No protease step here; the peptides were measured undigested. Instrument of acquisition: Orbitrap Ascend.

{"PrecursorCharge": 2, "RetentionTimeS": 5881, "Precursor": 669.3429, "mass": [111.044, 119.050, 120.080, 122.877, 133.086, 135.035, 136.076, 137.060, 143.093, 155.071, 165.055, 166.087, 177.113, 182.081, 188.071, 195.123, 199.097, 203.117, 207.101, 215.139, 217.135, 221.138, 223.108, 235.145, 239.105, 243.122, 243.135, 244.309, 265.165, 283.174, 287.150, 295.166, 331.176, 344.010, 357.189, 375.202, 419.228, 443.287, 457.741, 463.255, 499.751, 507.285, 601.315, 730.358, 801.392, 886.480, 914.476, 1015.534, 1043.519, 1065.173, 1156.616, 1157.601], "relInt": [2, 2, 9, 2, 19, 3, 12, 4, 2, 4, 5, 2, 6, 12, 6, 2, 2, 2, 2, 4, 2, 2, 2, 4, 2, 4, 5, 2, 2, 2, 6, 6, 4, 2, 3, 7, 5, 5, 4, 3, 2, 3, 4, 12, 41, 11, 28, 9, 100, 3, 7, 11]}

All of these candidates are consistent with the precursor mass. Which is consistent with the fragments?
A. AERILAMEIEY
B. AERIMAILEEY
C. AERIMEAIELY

C = AERIMEAIELY. Matched ions (b and y): 5 for A, 4 for B and 10 for C.

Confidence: 99%
Fragment assignments: b9 at 1043.52 | b7 at 801.39 | b8 at 914.48 | y1 at 182.08 | immonium Y at 136.08 | b6 at 730.36 | a8 at 886.48 | b10 at 1156.62 | y2 at 295.17 | int. IE at 243.14 | b8 2+ at 457.74 | int. IE-CO at 215.14 | b5 at 601.32 | b3 at 357.19